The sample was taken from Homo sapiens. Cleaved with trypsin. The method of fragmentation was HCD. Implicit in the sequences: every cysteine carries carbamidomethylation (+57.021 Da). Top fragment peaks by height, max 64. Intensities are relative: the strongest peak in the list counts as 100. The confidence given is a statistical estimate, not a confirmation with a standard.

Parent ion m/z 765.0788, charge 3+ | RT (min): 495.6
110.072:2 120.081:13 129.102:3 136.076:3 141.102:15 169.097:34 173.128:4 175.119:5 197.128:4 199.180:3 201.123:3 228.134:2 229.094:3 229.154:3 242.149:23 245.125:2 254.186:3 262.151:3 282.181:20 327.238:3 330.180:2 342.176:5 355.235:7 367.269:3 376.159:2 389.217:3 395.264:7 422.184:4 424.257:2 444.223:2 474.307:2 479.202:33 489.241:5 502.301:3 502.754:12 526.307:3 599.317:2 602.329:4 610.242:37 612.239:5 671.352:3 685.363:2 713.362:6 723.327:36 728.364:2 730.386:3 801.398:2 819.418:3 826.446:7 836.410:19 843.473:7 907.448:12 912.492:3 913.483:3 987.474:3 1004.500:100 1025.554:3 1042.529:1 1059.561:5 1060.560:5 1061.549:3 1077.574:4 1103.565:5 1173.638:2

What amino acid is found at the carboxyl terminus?
Arginine (R)

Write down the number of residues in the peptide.
Residue count: 21.

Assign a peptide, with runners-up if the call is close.
GALLFNNIFSIVPAILMGCSR
Confidence in the match: 0.98

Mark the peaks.
120.081 F immonium
141.102 internal PA-CO
169.097 internal PA
173.128 internal SI-CO
175.119 y1
197.128 internal VP
201.123 internal SI
228.134 internal NI
229.094 internal NN
242.149 b3
245.125 y2-NH3
262.151 y2
282.181 internal PAI
327.238 a4
342.176 internal NNI
355.235 b4
376.159 internal FNN
395.264 internal PAIL
422.184 y3
474.307 a5
479.202 y4
502.301 b5
502.754 y9++
526.307 internal PAILM
599.317 b6-NH3
610.242 y5
713.362 b7-NH3
723.327 y6
730.386 b7
826.446 b8-NH3
836.410 y7
843.473 b8
907.448 y8
987.474 y9-NH3
1004.500 y9
1059.561 b10-H2O
1060.560 b10-H2O M+1
1077.574 b10
1103.565 y10
1173.638 b11-NH3

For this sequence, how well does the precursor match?
Calc. m/z 765.0780, error +1.0 ppm.

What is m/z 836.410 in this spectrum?
Assignment for m/z 836.410: y7, i.e. the last 7 residues (ILMGCSR), charge 1+.

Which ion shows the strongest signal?
The ion at m/z 1004.500 is y9, corresponding to the last 9 residues (PAILMGCSR), charge 1+.

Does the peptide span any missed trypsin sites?
None present.